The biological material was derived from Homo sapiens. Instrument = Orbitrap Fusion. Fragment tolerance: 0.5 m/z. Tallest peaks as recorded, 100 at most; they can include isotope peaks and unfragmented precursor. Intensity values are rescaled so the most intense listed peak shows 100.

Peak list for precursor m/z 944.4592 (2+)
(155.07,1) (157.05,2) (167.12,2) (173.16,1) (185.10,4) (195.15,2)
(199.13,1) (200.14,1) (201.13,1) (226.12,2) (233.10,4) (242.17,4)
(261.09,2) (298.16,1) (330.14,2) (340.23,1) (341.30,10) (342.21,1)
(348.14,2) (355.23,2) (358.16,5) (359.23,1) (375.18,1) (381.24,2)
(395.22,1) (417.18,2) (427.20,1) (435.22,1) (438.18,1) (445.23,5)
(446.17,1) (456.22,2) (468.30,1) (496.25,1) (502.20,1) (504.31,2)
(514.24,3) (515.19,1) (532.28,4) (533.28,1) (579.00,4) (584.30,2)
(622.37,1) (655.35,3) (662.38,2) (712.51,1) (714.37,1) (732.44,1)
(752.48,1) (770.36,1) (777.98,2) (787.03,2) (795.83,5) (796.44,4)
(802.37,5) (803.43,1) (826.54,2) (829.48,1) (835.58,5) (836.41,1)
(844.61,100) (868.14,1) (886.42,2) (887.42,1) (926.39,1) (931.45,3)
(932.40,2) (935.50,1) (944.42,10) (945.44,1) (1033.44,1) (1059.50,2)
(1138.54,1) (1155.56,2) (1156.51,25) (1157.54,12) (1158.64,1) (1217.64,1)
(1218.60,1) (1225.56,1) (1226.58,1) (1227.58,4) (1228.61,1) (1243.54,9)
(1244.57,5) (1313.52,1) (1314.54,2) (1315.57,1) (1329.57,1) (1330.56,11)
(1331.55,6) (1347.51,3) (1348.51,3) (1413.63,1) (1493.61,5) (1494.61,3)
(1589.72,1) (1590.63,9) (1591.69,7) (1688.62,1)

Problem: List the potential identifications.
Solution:
1) LSPPYSSPQEFAQDVGR[+10.0083] (99%)

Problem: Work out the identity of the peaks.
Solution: 844.61: y15++, 1156.51: y10+, 1157.54: y10+ isotope, 1330.56: y12+, 341.30: y3+, 1243.54: y11+, 1590.63: y14+, 1591.69: y14+ isotope, 1331.55: y12+ isotope, 1493.61: y13+, 795.83: y14++, 802.37: y7+, 1244.57: y11+ isotope, 185.10: y1+, 579.00: y10++, 242.17: y2+, 1494.61: y13+ isotope, 655.35: y6+, 931.45: y8+, 167.12: y1-H2O+, 456.22: y4+, 932.40: y8+ isotope, 803.43: y7+ isotope

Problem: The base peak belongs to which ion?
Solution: m/z 844.61 is labelled y15++, which refers to the last 15 residues (PPYSSPQEFAQDVGR), charge 2+.